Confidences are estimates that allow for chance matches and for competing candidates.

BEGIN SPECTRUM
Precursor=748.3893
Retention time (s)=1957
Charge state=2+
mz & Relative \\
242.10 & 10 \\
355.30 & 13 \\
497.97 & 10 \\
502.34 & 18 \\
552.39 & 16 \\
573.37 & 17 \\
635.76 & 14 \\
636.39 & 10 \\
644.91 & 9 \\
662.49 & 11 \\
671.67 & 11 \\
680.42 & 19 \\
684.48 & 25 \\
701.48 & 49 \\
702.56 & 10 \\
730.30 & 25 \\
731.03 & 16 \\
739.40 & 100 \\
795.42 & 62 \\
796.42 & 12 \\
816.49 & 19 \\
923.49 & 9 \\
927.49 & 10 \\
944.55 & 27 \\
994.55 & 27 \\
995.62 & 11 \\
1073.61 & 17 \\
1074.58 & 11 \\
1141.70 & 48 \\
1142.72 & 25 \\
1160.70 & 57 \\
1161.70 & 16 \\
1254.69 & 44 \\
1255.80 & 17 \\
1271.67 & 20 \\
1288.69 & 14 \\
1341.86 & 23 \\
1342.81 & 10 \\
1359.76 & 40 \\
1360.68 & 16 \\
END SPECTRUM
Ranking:
1. K(+8.01)AQSEQDQAFLSK(+8.01), high, 99%
Modifications: a heavy SILAC label on K1 and a heavy SILAC label on K13; Chemical formula: C51[13C]12H102N14[15N]4O23; Precursor mass error: -0.6 ppm; Intensity explained: 89%; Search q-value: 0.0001; From protein: Uncharacterized protein SAV0968 (SAV0968, Q99VC2); Organism: Staphylococcus aureus; Measured neutral mass: 1494.764 Da; Order taken from the database: S12-K13
Labelled peaks: y2 242.10, y3 355.30, y4 502.34, y5 573.37, y6 701.48, y7 816.49, y8 944.55, y9 1073.61, y10 1160.70, y11 1288.69, y11++ 644.91, y12 1359.76, b5 552.39, b6 680.42, b7 795.42, b8 923.49, b9 994.55, b9++ 497.97, b10 1141.70, b11 1254.69, y6-NH3 684.48, y8-NH3 927.49, y11-NH3 1271.67, b6-H2O or b12-H2O++ 662.49, b12++ or y12-H2O++ 671.67, parent-H2O++ 739.40, y6 iso1 702.56, b7 iso1 796.42, b9 iso1 995.62, y9 iso1 1074.58, b10 iso1 1142.72, y10 iso1 1161.70, b11 iso1 1255.80, y12 iso1 1360.68

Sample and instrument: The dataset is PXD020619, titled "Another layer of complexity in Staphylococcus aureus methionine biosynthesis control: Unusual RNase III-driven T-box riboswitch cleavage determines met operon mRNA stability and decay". The sample analysed here came from Staphylococcus aureus subsp. aureus str. Newman. The enzyme used for digestion was trypsin. Spectra were acquired by CID fragmentation. The fragment scans are low resolution (about ±0.5 m/z).